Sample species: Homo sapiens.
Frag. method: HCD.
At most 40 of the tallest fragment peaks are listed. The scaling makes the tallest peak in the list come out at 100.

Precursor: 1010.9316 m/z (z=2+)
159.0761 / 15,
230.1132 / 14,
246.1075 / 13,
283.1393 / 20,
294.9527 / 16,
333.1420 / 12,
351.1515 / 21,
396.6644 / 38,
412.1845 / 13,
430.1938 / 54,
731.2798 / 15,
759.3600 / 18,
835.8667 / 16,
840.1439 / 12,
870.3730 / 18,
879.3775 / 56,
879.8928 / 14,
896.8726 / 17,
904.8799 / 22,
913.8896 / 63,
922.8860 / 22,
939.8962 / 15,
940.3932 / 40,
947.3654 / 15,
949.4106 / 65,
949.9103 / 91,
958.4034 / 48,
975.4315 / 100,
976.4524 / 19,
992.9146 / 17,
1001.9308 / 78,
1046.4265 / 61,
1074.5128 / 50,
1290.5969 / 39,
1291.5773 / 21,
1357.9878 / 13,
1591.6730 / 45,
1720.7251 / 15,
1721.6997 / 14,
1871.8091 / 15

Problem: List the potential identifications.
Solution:
1. AASAEGDESEVSEHLSASSAS: 0.99

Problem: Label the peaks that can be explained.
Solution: [(159.0761, "y2-H2O"), (230.1132, "b3"), (246.1075, "y3-H2O"), (283.1393, "b4-H2O"), (333.1420, "y4-H2O"), (351.1515, "y4"), (412.1845, "b5-H2O"), (430.1938, "b5"), (731.2798, "b8"), (759.3600, "y8"), (835.8667, "b17++"), (870.3730, "b18-H2O++"), (879.3775, "b18++"), (913.8896, "b19-H2O++"), (922.8860, "b19++"), (939.8962, "y19++"), (947.3654, "b10"), (949.4106, "b20-H2O++"), (949.9103, "b20-H2O++ 13C"), (958.4034, "b20++"), (975.4315, "y10"), (1001.9308, "precursor-H2O++"), (1046.4265, "b11"), (1074.5128, "y11"), (1290.5969, "y13"), (1591.6730, "y16"), (1720.7251, "y17")]